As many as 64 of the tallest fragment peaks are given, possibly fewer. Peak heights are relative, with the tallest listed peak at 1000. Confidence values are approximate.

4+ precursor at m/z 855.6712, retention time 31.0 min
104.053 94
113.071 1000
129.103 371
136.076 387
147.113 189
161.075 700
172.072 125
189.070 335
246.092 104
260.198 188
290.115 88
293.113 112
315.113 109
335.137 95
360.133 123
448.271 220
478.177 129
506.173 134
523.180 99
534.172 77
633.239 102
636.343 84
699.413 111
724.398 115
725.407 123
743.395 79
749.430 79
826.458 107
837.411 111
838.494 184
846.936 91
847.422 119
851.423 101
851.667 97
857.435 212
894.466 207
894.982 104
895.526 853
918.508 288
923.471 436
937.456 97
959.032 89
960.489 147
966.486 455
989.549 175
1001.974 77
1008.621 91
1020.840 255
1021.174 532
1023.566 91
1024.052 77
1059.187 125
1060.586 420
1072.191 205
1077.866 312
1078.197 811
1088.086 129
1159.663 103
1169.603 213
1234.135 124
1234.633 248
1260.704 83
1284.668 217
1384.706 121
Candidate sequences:
1) GMGNYESLTEYEEKHGQNSEKIPVYYILK | almost certain
Mods: none | Chemical formula: C153H231N37O50S | Calculated mass: 3418.6391 Da | Bonds covered: 19 of 28
Annotation: y7 at 895.53, y27+++ 13C at 1078.20, a2 at 161.08, y25+++ 13C at 1021.17, y24+++ at 966.49, y23+++ at 923.47, immonium Y at 136.08, y1-H2O at 129.10, b2 at 189.07, y27+++ at 1077.87, y25+++ at 1020.84, y20++ 13C at 1234.63, y7++ at 448.27, y21++ at 1284.67, y19++ at 1169.60, y22+++ at 894.47, y1 at 147.11, y2 at 260.20, b5-NH3 at 506.17, y18++ at 1088.09, int. GN at 172.07, y20++ at 1234.14, b4 at 360.13, y12-NH3++ at 725.41, y23++ at 1384.71, int. YE at 293.11, y5 at 699.41, y14++ at 826.46, y15++ at 894.98, b3 at 246.09, p-NH3++++ at 851.42, p-NH3++++ 13C at 851.67, int. GNY at 335.14, immonium M at 104.05, y8 at 1008.62, y17++ at 1023.57, y16++ at 959.03, int. PVYYI at 636.34, int. PVYYIL at 749.43

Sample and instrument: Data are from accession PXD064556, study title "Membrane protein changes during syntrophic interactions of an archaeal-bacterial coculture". Species in the dataset: Nitratidesulfovibrio vulgaris str. Hildenborough and Methanococcus maripaludis S2. Conditions of this sample: treatment: monoculture; material: whole cells; medium: CCMA medium, anaerobic, 37 °C; time: stationary phase. Digestion protease: trypsin. Instrument and fragmentation method: Orbitrap Exploris 480, HCD.